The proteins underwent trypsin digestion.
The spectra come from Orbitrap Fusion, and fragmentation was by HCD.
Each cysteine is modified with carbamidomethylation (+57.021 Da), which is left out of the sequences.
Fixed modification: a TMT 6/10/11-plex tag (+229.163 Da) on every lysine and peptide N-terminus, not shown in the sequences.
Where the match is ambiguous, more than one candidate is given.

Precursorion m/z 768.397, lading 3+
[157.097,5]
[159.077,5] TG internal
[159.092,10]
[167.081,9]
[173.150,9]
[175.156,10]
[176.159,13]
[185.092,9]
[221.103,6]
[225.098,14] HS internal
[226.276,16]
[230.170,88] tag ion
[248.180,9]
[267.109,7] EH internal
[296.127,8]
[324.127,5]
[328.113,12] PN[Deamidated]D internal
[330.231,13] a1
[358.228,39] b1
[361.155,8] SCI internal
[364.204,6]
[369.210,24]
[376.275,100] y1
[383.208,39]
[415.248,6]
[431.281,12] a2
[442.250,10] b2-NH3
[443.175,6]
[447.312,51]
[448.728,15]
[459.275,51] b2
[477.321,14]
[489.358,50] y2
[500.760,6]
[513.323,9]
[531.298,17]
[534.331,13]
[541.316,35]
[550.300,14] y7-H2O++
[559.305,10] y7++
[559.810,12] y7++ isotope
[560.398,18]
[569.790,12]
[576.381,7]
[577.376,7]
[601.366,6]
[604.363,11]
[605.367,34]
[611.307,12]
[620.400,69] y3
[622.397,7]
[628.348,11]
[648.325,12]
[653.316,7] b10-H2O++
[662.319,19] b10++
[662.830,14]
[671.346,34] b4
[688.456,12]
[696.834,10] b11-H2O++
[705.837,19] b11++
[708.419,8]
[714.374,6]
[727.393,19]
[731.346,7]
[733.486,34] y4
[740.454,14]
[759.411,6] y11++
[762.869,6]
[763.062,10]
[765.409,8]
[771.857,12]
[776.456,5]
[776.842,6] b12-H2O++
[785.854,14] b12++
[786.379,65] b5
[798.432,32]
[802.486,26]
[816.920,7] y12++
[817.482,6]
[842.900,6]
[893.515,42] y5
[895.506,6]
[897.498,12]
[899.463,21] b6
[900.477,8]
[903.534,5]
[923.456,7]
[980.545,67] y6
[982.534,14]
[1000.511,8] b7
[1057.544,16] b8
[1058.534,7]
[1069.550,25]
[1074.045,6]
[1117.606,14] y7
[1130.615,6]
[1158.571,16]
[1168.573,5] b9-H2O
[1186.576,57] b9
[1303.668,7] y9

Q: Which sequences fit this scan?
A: QTPN[Deamidated]DLTGEHSCIMLK [0.98]